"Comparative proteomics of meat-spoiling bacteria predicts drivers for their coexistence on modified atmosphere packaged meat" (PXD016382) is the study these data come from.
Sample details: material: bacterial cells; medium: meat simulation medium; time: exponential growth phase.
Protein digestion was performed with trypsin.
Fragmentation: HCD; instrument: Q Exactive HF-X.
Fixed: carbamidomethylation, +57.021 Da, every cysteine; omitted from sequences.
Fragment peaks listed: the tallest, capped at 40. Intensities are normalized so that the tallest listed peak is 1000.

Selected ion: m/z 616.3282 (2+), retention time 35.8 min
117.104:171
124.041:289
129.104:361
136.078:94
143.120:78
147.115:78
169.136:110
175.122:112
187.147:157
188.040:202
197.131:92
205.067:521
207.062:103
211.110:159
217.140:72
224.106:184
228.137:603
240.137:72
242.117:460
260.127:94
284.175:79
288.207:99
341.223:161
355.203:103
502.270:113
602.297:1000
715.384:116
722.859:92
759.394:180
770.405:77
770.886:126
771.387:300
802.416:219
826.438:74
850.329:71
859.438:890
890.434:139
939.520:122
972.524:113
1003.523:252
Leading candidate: GTTIGSIPESNR
Confidence in the match: 99%
Calculated mass: 1230.6204 Da
Error: +17.4 ppm
Matched intensity: 37%
From protein: FAD:protein FMN transferase (RAK27_12655, A0AAW9K188)
Residues: 246-257
Taxon: Carnobacterium maltaromaticum
Observed mass: 1230.642 Da
Order not fixed by the main ion series: G1-T3, P8-N11
Fragment annotation: y1 = 175.12, y5 = 602.30, y6 = 715.38, y7 = 802.42, y8 = 859.44, y9 = 972.52, b3 = 260.13, b3-H2O = 242.12, b4-H2O = 355.20